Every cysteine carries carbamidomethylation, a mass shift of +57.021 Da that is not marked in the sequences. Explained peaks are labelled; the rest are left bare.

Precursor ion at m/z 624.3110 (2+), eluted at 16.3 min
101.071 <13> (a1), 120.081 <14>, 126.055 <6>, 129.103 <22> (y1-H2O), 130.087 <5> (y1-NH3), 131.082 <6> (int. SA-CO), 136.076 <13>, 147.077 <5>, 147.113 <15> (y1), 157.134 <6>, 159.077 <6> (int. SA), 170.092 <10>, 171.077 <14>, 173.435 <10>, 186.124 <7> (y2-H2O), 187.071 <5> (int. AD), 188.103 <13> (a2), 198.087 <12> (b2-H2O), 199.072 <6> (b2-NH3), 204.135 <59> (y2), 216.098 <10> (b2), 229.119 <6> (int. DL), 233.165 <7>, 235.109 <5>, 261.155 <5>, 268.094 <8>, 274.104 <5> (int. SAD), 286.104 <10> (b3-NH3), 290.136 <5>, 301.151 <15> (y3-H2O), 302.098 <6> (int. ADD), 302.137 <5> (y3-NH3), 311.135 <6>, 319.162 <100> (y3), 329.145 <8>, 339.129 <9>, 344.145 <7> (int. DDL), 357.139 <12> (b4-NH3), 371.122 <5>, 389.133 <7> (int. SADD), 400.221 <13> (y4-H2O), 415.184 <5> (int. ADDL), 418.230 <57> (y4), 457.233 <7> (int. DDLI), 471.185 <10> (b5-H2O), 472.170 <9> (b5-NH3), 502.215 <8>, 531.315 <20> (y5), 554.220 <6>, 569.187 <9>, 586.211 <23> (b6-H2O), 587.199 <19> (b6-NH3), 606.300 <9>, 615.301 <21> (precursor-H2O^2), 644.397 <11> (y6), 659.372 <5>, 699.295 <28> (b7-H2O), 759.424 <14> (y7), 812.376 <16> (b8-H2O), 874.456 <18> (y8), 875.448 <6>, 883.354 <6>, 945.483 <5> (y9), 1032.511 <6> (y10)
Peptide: QSSADDLIVN[+0.9840]GK - 99%
Monoisotopic mass: 1246.6041 Da | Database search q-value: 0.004 | Precursor neutral mass: 1246.607 Da | Residues the ladder does not order: Q1-S2

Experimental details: Species: Arabidopsis thaliana. Conditions of this sample: strain: T87 cell line; material: cultured cells; genotype: stably expressing 3xFLAG-10xHis-NRPE1 and GFP; extract: anti-FLAG affinity purified Pol V complex; medium: JPL3 medium. Protein digestion was performed with trypsin. Instrument = Q Exactive; fragmentation = HCD.